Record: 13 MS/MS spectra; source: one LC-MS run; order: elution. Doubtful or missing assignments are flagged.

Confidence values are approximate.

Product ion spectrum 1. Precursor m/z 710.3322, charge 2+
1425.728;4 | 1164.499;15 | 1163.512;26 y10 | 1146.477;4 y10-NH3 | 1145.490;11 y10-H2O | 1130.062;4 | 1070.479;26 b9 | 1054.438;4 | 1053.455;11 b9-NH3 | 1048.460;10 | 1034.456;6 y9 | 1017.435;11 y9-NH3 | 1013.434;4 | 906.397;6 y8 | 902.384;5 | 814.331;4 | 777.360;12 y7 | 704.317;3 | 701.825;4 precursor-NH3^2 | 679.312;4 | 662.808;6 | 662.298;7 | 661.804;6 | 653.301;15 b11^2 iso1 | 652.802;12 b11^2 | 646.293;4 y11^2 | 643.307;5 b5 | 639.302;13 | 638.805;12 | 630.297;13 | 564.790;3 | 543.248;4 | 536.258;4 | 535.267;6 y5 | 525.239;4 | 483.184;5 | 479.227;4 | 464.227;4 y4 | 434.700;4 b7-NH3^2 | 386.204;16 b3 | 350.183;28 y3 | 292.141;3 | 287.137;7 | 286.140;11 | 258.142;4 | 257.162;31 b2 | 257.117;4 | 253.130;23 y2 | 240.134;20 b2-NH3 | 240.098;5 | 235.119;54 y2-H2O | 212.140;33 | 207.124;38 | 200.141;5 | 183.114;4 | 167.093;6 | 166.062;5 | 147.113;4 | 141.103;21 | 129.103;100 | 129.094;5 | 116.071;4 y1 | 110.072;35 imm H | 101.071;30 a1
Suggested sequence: [Carbamidomethyl]-AKEQENQANPHP
Probability: 55%
Alternatives: AK[Carbamidomethyl]EQENQANPHP, probability 15%
The site of the modification is ambiguous.

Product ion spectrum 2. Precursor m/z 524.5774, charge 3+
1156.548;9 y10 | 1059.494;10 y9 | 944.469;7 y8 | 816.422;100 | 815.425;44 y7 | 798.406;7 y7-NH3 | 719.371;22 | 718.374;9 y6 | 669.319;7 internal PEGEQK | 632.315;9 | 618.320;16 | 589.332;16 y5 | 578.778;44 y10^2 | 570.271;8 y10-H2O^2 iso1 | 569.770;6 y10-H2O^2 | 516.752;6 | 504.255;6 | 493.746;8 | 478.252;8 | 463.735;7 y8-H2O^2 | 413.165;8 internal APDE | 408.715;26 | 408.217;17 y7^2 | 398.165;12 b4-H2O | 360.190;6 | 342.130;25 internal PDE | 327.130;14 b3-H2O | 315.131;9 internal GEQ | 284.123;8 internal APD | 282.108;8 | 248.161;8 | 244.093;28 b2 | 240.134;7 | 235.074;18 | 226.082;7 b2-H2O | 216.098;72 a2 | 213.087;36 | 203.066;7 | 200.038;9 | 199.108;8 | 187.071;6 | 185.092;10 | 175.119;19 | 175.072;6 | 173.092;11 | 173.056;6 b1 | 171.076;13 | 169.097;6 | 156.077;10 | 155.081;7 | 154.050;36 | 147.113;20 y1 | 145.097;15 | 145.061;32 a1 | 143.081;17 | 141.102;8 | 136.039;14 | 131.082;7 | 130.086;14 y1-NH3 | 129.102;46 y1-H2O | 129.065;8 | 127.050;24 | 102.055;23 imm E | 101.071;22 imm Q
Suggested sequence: [Carbamidomethyl]-DATAPDEPEGEQKK
Probability: 75%
Alternatives: D[Carbamidomethyl]ATAPDEPEGEQKK, probability 15%
The site of the modification is ambiguous.

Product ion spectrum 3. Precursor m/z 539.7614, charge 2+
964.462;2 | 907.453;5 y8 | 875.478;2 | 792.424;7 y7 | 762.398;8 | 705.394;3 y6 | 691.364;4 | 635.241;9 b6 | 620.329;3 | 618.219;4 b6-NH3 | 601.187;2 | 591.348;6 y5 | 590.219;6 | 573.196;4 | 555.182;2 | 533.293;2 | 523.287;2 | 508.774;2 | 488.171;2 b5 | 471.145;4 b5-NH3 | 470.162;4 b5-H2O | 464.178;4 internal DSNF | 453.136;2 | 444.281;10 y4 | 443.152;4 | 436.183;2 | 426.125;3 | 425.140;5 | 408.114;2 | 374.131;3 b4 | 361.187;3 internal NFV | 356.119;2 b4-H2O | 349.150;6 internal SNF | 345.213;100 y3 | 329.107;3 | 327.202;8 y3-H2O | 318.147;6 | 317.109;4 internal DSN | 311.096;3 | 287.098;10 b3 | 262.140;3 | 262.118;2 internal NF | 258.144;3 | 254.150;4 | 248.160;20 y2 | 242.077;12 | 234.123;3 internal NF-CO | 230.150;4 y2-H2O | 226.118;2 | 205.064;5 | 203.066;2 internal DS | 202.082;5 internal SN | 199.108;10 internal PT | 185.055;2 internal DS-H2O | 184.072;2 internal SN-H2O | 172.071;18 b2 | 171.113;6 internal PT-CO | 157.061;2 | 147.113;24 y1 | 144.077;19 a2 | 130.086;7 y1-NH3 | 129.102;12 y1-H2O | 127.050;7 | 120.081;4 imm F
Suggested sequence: [Carbamidomethyl]-GGDSNFVPTK
Probability: 70%

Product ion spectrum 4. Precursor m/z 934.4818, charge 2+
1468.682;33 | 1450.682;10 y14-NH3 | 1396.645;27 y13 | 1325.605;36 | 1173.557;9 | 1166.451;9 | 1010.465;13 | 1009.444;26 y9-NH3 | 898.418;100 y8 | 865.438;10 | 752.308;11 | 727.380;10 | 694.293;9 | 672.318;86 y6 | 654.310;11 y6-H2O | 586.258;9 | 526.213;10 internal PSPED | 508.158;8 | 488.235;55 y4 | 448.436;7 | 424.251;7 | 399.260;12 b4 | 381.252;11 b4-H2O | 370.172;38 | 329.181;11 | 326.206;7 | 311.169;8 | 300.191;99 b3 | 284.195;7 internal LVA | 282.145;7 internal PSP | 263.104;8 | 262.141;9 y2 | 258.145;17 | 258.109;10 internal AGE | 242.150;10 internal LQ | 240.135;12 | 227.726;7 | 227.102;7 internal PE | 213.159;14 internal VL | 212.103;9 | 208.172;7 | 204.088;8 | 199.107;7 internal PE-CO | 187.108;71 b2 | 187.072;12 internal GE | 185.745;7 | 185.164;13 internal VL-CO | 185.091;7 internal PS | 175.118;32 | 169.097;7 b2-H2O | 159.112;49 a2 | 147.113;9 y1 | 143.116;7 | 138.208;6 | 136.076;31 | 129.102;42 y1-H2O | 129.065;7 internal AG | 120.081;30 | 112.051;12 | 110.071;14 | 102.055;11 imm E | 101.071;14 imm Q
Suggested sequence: SVLVAAGELQPEPSPEDK with an M+2 precursor
Probability: 99%

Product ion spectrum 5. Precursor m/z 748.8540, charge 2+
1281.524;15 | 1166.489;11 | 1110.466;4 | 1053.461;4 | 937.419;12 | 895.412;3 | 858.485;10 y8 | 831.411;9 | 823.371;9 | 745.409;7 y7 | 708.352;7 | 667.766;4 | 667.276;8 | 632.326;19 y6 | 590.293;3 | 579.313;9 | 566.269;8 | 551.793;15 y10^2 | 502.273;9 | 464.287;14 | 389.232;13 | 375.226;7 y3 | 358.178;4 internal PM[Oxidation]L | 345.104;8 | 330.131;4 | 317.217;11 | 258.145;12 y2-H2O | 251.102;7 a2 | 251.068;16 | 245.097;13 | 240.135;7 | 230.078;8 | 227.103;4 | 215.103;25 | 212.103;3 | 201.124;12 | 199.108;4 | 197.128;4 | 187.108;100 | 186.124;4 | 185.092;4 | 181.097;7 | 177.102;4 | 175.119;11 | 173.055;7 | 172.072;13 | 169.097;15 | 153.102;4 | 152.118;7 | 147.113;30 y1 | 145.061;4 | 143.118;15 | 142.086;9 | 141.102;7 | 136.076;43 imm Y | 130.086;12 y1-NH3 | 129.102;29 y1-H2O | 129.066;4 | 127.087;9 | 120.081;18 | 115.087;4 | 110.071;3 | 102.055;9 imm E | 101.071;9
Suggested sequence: YDDPM[Oxidation]LLAADVEK with an M+1 precursor
Probability: 98%

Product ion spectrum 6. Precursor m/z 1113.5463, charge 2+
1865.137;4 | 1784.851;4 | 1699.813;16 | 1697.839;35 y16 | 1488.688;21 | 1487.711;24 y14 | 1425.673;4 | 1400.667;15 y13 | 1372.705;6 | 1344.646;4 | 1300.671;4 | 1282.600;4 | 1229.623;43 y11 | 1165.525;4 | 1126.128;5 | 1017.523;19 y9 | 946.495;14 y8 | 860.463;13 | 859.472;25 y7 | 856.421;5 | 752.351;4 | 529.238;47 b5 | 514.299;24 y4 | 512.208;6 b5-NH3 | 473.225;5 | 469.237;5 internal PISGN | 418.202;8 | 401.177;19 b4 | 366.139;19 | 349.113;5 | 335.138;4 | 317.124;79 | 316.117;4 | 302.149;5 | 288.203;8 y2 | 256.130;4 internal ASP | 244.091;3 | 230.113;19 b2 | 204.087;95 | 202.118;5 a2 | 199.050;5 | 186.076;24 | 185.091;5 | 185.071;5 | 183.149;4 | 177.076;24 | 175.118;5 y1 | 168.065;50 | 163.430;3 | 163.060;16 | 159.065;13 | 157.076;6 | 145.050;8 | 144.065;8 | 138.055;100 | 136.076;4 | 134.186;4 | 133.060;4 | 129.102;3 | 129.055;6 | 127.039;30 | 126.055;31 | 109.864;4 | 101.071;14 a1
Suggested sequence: [Carbamidomethyl]-ATGNQPISGNPDASPFTPELR
Probability: 70%

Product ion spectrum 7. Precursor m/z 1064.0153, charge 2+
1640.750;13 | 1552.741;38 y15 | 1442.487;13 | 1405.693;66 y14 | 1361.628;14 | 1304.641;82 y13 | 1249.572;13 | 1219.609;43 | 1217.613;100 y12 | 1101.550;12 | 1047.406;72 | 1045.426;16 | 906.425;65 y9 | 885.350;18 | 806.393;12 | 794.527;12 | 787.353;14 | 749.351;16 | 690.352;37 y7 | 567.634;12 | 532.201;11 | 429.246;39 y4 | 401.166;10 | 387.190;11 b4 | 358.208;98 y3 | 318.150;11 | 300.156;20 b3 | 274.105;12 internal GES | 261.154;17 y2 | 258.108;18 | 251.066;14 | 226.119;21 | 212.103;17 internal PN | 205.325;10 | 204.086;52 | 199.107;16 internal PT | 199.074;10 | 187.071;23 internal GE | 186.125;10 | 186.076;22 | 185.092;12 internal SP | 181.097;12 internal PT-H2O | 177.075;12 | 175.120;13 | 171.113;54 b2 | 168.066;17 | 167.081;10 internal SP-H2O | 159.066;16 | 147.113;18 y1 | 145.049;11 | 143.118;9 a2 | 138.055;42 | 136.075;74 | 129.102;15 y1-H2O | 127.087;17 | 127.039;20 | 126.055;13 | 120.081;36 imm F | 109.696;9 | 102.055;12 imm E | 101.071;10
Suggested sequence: LGESTSFTSPTLSEGGFAPNK
Probability: 99%

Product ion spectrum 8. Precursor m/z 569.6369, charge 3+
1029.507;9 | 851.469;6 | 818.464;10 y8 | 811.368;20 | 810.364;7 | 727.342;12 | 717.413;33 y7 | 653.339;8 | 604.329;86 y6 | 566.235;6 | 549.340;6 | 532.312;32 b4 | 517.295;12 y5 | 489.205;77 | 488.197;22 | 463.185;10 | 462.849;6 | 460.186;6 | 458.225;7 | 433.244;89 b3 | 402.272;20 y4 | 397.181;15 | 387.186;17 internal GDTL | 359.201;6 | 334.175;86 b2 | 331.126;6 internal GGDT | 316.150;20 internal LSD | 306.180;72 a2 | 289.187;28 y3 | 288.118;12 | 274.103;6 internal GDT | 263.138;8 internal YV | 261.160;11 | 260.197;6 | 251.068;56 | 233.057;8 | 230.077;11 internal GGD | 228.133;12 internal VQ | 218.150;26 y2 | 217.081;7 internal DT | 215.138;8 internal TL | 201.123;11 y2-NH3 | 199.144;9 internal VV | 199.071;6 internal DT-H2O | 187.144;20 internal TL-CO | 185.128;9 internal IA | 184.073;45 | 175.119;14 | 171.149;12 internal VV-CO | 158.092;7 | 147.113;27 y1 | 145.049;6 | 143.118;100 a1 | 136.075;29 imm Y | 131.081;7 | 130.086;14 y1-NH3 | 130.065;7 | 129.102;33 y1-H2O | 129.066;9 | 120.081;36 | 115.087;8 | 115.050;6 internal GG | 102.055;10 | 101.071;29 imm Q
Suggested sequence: [Carbamidomethyl]-IYVVQGGDTLSDIAAK
Probability: 75%

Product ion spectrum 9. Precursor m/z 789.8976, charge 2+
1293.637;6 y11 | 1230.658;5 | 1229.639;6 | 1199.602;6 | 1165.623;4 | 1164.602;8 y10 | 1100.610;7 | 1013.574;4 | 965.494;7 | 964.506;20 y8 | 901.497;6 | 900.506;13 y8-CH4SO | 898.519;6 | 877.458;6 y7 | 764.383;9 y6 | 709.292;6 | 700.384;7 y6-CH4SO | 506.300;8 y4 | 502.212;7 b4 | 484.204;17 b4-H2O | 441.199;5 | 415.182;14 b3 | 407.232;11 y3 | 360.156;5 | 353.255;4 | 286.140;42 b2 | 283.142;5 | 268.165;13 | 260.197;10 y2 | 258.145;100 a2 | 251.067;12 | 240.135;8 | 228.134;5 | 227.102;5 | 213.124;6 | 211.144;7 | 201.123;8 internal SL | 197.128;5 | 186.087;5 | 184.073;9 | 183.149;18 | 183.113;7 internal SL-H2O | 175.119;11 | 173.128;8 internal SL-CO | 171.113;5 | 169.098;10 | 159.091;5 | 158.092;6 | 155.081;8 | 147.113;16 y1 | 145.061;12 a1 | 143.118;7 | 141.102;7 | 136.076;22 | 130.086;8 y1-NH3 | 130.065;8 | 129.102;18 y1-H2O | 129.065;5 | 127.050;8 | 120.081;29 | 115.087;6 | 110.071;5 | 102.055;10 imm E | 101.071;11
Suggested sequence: [Carbamidomethyl]-DLESLSIEEVM[Oxidation]LK
Probability: 65%
Alternatives: D[Carbamidomethyl]LESLSIEEVM[Oxidation]LK, probability 5%
The site of the modification is ambiguous.

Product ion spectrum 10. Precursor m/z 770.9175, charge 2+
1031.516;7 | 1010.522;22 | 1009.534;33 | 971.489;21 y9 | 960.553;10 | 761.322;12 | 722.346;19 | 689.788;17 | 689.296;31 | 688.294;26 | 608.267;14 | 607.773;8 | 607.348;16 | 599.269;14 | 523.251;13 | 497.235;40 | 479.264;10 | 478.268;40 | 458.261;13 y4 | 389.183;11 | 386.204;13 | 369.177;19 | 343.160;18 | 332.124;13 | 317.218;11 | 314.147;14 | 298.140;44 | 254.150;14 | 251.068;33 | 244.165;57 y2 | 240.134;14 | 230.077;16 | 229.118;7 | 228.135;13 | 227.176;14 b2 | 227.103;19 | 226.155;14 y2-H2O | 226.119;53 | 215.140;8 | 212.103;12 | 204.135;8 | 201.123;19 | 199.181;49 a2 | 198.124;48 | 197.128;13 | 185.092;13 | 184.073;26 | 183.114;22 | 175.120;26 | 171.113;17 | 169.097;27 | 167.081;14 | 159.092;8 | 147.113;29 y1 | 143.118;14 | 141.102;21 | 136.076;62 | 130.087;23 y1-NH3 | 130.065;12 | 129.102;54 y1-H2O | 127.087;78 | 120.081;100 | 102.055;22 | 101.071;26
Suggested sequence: LLDNLDDLAVDVPK with an M+1 precursor
Probability: 75%

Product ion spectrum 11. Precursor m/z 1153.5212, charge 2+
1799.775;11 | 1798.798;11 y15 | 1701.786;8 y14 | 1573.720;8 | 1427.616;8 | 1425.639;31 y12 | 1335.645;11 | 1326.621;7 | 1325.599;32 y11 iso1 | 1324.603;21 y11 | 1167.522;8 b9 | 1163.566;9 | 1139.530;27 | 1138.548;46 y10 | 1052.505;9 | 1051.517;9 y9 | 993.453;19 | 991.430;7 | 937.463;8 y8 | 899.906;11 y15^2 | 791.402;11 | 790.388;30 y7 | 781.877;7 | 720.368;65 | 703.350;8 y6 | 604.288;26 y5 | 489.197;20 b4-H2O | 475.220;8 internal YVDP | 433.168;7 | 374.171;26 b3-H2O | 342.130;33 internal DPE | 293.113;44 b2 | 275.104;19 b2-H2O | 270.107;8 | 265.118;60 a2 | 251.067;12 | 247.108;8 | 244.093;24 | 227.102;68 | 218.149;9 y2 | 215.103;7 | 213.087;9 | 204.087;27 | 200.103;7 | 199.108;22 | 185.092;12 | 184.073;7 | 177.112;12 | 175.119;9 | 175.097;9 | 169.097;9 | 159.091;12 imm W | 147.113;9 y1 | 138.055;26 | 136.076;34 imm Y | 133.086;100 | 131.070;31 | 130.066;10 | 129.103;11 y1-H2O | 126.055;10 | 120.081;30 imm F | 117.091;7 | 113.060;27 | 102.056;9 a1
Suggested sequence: EYVDPEFTWSNFSVEEQAK with an M+1 precursor
Probability: 99%

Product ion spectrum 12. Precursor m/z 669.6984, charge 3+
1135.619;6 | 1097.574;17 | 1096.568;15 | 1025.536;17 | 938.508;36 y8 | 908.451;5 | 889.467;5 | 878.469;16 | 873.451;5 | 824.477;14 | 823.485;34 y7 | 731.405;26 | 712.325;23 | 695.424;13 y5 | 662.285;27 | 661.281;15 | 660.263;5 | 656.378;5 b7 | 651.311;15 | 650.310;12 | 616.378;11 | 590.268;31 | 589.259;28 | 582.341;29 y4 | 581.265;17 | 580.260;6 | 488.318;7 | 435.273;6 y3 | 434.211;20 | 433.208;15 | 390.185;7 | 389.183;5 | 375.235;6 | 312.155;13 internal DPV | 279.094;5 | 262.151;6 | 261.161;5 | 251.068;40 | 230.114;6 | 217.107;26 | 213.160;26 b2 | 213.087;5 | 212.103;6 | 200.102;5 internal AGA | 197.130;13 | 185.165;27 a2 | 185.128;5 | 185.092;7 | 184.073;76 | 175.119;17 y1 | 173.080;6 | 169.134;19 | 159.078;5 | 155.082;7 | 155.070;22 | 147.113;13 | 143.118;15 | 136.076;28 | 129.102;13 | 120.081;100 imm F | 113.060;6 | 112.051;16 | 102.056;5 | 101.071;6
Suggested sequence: LVMAGALTDPVDGAIFIFR with an M+1 precursor
Probability: 90%

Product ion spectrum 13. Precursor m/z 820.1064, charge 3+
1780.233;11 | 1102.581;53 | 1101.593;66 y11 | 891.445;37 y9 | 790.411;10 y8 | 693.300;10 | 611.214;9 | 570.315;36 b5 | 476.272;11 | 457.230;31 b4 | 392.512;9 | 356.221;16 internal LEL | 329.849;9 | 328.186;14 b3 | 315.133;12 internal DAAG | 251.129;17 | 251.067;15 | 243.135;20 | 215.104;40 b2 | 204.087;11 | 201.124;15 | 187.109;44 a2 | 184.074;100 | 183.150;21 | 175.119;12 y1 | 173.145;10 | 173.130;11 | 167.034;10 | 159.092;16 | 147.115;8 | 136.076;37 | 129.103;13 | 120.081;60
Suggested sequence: DVLELLIDAAGVM[Oxidation]PLTSTADALGR with an M+1 precursor
Probability: 90%

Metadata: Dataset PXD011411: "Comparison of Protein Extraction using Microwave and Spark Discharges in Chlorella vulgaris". In terms of species, the sample is from Chlorella vulgaris. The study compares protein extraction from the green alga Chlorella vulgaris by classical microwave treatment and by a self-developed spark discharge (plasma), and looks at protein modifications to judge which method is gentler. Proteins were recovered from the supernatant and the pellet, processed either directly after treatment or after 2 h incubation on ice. The sample: material: whole cells; treatment: spark discharge; extract: pellet; time: directly processed. Peptides were generated by digestion with trypsin. The spectra come from Q Exactive, and fragmentation was by HCD.